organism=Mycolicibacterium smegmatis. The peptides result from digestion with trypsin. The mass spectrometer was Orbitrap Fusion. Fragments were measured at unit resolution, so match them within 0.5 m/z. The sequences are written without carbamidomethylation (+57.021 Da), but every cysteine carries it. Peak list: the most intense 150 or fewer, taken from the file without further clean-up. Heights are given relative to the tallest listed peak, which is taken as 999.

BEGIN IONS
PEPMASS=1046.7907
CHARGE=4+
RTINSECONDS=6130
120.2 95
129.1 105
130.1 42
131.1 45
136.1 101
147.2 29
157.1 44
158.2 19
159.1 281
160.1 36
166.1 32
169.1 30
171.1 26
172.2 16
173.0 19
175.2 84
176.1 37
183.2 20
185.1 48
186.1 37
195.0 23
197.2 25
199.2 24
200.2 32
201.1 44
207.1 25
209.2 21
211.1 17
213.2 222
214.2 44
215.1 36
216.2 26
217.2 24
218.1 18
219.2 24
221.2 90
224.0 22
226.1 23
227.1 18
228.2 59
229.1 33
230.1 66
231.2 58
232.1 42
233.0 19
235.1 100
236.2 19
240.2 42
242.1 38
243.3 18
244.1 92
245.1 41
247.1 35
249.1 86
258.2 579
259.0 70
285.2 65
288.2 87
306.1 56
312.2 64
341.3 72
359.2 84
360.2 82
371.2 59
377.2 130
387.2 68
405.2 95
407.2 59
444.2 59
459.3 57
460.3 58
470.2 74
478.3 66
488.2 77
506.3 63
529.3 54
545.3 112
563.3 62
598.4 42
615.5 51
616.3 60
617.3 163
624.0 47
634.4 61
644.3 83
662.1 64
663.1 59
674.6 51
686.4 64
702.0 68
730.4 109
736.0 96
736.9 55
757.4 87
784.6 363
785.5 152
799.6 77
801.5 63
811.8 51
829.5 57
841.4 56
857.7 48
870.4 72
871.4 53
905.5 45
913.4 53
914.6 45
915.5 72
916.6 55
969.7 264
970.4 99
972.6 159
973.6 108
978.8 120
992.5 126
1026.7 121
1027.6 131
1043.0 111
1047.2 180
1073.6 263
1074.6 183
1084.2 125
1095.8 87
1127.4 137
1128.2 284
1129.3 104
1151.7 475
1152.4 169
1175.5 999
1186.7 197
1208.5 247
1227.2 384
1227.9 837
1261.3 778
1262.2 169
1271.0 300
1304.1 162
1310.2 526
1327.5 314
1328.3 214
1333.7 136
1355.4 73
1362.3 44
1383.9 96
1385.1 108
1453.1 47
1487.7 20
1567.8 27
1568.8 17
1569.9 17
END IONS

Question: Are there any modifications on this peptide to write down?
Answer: No, nothing to report.

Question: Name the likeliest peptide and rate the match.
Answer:
* TGVFTGVAANEYAHLLSAESIDKIEPHFITGNALNAISGR, probability 99%

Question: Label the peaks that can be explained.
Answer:
175.2	y(1)
617.3	y(6)
730.4	y(7)
801.5	y(8)
915.5	y(9)
972.6	y(10)
1073.6	y(11)
1186.7	y(12)
1333.7	y(13)
736.0	y(14)²⁺
1567.8	y(15)
784.6	y(15)²⁺
969.7	y(18)²⁺
1127.4	y(21)²⁺
1227.2	y(23)²⁺
1271.0	y(24)²⁺
1327.5	y(25)²⁺
1383.9	y(26)²⁺
992.5	y(28)³⁺
1151.7	y(32)³⁺
159.1	b(2)
258.2	b(3)
405.2	b(4)
506.3	b(5)
563.3	b(6)
157.1	y(1)-H2O
240.2	b(3)-H2O
387.2	b(4)-H2O
545.3	b(6)-H2O
644.3	b(7)-H2O
131.1	a(2)
377.2	a(4)
120.2	immonium F
136.1	immonium Y
973.6	y(10)+i
1074.6	y(11)+i
1568.8	y(15)+i